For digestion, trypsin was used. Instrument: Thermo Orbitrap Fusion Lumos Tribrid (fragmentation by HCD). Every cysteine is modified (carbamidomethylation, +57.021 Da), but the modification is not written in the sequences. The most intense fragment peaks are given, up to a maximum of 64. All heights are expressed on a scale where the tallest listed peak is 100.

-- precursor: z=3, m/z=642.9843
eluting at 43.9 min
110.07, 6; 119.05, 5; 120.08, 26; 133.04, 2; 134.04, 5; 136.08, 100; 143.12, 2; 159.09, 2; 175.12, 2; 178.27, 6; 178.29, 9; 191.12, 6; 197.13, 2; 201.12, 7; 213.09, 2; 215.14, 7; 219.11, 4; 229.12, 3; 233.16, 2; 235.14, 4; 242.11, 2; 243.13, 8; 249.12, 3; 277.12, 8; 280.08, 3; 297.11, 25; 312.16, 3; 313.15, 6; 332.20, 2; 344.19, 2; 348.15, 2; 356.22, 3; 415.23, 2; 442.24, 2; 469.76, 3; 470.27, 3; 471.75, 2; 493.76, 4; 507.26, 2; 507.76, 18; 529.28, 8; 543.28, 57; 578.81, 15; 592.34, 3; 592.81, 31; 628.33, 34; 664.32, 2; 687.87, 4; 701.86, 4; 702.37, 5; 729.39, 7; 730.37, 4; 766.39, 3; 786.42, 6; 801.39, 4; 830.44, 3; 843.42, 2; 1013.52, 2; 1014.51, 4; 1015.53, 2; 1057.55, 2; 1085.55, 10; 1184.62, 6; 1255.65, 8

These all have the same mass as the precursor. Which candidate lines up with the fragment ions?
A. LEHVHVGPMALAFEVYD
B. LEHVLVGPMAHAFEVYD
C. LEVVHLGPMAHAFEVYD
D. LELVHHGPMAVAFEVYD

Answer: D, LELVHHGPMAVAFEVYD. How many b and y ions match? 9 for A, 10 for B, 9 for C and 18 for D.

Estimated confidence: 99%
Fragment assignments: 110.07 -> H immonium, 120.08 -> F immonium, 134.04 -> y1, 136.08 -> Y immonium, 191.12 -> int AF-CO, 201.12 -> int EV-CO, 215.14 -> a2, 219.11 -> int AF, 229.12 -> int EV, 243.13 -> b2, 249.12 -> int FE-CO, 277.12 -> int FE, 297.11 -> y2, 348.15 -> int AFE, 356.22 -> b3, 442.24 -> b8++, 507.76 -> b9++, 543.28 -> b10++, 592.34 -> b5, 592.81 -> b11++, 628.33 -> b12++, 701.86 -> b13++, 702.37 -> b13++ iso1, 729.39 -> b6, 766.39 -> b14++, 786.42 -> b7, 1014.51 -> b9, 1085.55 -> b10, 1184.62 -> b11, 1255.65 -> b12